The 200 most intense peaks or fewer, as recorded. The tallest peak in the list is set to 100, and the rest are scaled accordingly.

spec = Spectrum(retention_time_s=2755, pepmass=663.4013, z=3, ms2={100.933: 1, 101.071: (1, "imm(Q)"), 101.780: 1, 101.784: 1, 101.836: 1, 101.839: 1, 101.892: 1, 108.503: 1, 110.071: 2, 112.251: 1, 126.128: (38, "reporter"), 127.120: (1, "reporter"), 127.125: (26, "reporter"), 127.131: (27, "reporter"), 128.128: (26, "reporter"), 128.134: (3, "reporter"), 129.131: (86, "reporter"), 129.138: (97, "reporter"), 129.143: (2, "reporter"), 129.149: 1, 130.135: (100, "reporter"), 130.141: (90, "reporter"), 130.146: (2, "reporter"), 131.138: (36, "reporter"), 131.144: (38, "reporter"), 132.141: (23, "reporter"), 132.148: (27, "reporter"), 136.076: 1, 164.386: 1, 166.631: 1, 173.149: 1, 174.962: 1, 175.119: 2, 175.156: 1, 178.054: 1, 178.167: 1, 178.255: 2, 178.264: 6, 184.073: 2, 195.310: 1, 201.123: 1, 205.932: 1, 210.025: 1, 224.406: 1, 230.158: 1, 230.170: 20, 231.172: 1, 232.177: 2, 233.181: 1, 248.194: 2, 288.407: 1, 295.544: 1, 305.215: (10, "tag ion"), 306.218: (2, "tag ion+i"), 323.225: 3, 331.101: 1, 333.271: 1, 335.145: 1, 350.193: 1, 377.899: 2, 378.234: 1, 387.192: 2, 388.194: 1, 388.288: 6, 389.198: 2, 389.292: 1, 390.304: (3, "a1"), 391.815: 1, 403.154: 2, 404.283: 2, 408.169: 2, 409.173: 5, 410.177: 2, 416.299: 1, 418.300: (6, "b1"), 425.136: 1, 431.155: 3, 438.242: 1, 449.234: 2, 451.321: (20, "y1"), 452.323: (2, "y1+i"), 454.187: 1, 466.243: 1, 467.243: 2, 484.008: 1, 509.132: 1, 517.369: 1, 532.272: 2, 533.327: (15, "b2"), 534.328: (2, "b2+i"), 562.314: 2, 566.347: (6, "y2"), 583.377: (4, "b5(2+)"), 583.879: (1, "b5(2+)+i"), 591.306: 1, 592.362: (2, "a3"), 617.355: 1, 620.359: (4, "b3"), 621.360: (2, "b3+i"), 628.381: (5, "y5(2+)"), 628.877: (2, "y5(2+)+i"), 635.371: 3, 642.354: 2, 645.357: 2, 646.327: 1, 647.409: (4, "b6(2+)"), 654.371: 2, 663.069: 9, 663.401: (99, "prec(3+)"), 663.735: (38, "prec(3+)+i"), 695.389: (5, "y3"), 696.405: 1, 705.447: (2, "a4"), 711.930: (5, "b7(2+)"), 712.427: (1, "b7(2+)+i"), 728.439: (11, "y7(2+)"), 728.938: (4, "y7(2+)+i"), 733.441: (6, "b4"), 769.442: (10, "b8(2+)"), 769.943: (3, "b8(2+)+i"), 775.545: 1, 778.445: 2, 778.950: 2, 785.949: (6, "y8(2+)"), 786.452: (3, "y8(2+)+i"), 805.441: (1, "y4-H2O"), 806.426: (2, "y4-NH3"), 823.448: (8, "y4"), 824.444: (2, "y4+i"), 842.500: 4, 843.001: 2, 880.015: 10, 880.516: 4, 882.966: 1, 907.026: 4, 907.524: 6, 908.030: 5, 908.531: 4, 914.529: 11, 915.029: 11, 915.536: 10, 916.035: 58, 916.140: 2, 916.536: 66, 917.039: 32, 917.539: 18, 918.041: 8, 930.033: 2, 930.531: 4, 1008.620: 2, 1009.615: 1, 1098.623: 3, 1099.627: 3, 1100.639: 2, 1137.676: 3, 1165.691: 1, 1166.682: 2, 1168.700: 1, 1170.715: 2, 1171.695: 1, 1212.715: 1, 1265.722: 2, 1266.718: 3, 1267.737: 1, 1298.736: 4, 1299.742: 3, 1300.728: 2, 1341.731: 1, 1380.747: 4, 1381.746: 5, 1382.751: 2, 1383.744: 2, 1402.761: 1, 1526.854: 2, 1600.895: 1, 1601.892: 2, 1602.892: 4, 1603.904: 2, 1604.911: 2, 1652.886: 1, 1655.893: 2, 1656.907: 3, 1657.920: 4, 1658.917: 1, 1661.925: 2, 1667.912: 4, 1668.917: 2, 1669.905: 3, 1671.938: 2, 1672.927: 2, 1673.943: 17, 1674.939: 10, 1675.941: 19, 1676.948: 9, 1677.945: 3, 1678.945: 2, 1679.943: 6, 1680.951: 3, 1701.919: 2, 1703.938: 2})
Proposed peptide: (tmtpro)-LDSIK(tmtpro)QEDK(tmtpro)
Conf.: 99%
Modified residues: a TMTpro tag on the N-terminus, a TMTpro tag on K5 and a TMTpro tag on K9
Precursor error: +2.5 ppm
Intensity explained: 61%
Bond coverage: 8 of 8
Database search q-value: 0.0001
Protein: Papilin (Papln, Q9EPX2)
Residues: 164-172
Taxon: Mus musculus
Measured neutral mass: 1987.182 Da
Stretches of unproven order: none

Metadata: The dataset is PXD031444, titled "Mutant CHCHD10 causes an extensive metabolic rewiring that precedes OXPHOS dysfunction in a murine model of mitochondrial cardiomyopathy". Origin (species): Mus musculus. Experimental condition: material: heart. The proteins had been digested by trypsin. Acquired on Orbitrap Fusion Lumos with HCD.